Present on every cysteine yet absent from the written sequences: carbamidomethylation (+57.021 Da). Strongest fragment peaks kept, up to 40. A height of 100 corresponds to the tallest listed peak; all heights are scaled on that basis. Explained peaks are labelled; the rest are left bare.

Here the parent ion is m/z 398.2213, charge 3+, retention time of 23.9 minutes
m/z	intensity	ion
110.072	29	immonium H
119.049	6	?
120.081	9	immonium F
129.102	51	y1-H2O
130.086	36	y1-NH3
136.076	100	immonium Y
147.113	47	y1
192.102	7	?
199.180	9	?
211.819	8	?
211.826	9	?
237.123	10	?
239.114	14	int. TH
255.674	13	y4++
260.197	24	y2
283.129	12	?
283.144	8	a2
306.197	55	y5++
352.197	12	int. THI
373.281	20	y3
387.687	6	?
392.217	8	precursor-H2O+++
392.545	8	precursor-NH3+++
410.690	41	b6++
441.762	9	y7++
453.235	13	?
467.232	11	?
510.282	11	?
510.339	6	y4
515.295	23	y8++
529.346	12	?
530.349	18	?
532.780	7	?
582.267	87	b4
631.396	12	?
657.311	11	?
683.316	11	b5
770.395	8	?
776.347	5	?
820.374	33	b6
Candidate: YFRDTHIIK, probability 99%
PTMs: none | Mass error: +1.7 ppm | Bonds covered: 7 of 8 | Source protein: Cystatin-M (CST6, Q15828) | Location: 68-76 | Protein's organism: Homo sapiens | Order not fixed by the main ion series: R3-D4

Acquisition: The sample was prepared from Homo sapiens. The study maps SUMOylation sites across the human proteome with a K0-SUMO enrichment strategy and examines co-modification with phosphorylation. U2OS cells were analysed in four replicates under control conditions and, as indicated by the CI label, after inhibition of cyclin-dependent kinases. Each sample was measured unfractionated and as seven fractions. Recorded for this sample: strain: U2OS; material: cells; extract: SUMO-modified peptides enriched; method: Q Exactive HF, fractionated; fraction: fraction 3. Fragmentation was carried out by HCD.